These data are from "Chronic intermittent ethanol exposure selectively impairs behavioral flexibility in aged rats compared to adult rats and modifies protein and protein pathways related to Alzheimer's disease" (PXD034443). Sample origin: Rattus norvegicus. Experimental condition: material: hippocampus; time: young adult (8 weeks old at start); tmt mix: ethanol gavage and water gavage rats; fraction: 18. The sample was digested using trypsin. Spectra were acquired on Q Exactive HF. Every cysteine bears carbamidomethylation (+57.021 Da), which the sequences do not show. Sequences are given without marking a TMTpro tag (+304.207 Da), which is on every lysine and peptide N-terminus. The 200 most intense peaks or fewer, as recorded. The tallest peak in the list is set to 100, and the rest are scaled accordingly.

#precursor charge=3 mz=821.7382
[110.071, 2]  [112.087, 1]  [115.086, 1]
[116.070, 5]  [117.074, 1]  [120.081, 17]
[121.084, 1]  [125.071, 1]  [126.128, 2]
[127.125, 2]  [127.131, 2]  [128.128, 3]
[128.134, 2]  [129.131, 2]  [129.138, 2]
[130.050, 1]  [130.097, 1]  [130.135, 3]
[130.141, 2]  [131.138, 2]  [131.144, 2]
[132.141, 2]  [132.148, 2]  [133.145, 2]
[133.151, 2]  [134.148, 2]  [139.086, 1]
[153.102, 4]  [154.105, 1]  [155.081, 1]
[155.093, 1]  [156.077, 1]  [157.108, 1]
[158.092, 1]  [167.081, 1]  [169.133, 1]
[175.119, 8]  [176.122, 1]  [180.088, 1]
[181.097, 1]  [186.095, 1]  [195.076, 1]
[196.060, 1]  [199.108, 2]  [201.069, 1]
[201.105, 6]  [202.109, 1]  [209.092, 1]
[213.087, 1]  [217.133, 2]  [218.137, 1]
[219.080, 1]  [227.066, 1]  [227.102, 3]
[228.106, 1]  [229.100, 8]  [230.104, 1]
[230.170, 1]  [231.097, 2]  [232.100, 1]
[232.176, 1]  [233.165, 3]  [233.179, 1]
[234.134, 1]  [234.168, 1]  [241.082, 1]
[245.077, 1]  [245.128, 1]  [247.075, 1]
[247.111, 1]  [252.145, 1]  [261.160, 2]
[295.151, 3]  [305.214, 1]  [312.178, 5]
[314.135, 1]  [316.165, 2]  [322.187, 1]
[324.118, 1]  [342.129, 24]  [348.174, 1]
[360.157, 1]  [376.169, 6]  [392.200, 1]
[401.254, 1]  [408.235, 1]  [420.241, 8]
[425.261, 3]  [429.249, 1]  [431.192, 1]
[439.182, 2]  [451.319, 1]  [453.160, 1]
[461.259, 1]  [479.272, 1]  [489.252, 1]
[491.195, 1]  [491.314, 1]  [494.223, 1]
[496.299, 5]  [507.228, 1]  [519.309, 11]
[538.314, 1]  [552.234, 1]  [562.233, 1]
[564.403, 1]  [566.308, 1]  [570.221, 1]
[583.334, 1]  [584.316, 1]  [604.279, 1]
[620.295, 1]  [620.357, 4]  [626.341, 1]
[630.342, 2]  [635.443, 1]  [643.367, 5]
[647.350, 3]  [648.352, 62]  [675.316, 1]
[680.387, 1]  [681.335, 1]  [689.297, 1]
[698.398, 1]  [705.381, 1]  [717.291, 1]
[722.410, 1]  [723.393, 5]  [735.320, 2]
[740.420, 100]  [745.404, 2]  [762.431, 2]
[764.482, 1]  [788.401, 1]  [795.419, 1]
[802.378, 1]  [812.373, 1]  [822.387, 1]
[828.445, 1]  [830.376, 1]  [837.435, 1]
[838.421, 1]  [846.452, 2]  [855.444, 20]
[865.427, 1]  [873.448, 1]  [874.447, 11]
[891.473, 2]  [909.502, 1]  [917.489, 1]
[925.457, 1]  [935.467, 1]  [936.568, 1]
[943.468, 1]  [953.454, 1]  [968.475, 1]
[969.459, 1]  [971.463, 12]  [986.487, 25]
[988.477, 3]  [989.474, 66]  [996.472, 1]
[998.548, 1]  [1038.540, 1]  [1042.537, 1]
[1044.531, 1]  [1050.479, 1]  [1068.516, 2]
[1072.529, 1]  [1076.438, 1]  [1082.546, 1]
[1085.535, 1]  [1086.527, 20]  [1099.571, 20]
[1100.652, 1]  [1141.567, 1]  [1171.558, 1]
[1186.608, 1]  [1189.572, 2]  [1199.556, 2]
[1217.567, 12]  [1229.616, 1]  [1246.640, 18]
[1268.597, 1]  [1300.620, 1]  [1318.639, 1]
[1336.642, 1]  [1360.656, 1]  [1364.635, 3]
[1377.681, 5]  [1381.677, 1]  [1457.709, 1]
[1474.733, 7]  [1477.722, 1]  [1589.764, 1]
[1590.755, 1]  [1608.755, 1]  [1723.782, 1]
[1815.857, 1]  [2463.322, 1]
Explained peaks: 740.42: y6 | 989.47: b6 | 648.35: b3 | 986.49: y8 | 342.13: internal PED | 1099.57: y9 | 855.44: y7 | 1086.53: b7 | 1246.64: y10 | 120.08: imm. F | 1217.57: b8 | 971.46: b6-18 | 874.45: b5 | 519.31: b2 | 420.24: b1 | 175.12: y1 | 229.10: internal PM | 1474.73: y12 | 201.11: internal PM-28 | 376.17: internal PMF | 723.39: y6-17 | 1377.68: y11 | 312.18: y2 | 496.30: y4 | 643.37: y5 | 620.36: a3 | 233.17: internal FL-28 | 425.26: y3 | 295.15: y2-17 | 128.13: reporter ion | 227.10: internal EP | 1364.64: b9 | 130.14: reporter ion | 316.17: internal PFA | 129.14: reporter ion | 134.15: reporter ion | 439.18: internal PEDP | 126.13: reporter ion | 128.13: reporter ion | 133.15: reporter ion | 129.13: reporter ion | 132.15: reporter ion | 131.14: reporter ion | 261.16: internal FL | 132.14: reporter ion | 846.45: a5 | 131.14: reporter ion | 127.13: reporter ion | 1199.56: b8-18 | 217.13: internal PF-28 | 130.14: reporter ion | 1189.57: a8 | 133.15: reporter ion | 199.11: internal EP-28 | 127.13: reporter ion | 110.07: imm. H | 630.34: b3-18 | 735.32: internal PMFLMD | 745.40: b4 | 1068.52: b7-18 | 324.12: internal PED-18 | 838.42: y7-17 | 570.22: internal PEDPM | 245.13: internal PF | 360.16: internal LMD | 566.31: internal PFAIH | 489.25: internal PMFL | 213.09: internal DP | 969.46: y8-17 | 491.31: a2 | 491.20: internal DPMF | 1082.55: y9-17 | 507.23: internal FLMD | 431.19: internal DPFA | 121.08: imm. F isotope | 408.24: y3-17 | 429.25: internal PFAI | 1336.64: a9 | 1229.62: y10-17 | 479.27: y4-17 | 305.21: cleaved tag | 717.29: internal PEDPMF | 837.44: y7-18 | 209.09: internal EP-18 | 1477.72: b10 | 1723.78: b12 | 230.10: internal PM isotope | 1589.76: y13 | 322.19: y5^2+ | 158.09: y1-17 | 626.34: y5-17 | 1457.71: y12-17 | 392.20: internal MFL | 234.17: internal FL-28 isotope | 247.08: internal MD | 202.11: internal PM-28 isotope | 1815.86: y15 | 176.12: y1 isotope | 245.08: internal ED | 1590.76: y13 isotope | 620.30: internal PMFLM | 219.08: internal MD-28 | 968.48: y8-18 | 228.11: internal EP isotope | 1608.76: b11 | 112.09: imm. R-17 | 218.14: internal PF-28 isotope | 157.11: y1-18 | 1360.66: y11-17 | 227.07: internal ED-18
ID: DVEPEDPMFLMDPFAIHR 99%
Modifications: only the fixed ones
Chemical formula: C105[13C]7H168N24[15N]2O32S2
Error: -0.3 ppm
Explained intensity: 92%
Bond coverage: 17 of 17
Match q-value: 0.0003
Protein's organism: Rattus norvegicus
Stretches of unproven order: none